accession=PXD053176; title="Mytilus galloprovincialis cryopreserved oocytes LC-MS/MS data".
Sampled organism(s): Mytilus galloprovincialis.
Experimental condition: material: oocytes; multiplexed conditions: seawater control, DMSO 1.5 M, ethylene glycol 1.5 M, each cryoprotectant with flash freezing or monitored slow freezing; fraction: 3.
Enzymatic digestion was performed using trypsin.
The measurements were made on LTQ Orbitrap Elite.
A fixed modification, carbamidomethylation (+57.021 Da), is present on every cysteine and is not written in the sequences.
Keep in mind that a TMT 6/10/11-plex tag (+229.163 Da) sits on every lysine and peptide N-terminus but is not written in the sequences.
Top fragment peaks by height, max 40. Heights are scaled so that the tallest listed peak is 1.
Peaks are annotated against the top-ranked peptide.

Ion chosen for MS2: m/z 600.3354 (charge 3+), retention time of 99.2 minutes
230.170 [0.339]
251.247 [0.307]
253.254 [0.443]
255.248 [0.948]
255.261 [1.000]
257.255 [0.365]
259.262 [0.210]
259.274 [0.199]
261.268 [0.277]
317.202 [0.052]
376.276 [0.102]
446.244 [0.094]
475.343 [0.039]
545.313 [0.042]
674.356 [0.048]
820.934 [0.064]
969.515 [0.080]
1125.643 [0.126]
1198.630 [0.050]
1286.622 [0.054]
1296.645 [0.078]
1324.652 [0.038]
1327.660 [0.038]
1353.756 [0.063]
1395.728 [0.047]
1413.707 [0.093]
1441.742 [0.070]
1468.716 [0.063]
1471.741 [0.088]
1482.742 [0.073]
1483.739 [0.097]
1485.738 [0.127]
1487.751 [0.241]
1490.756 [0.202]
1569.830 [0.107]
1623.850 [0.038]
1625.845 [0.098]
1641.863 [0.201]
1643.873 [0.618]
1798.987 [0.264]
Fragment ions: none made
Rank 1: none found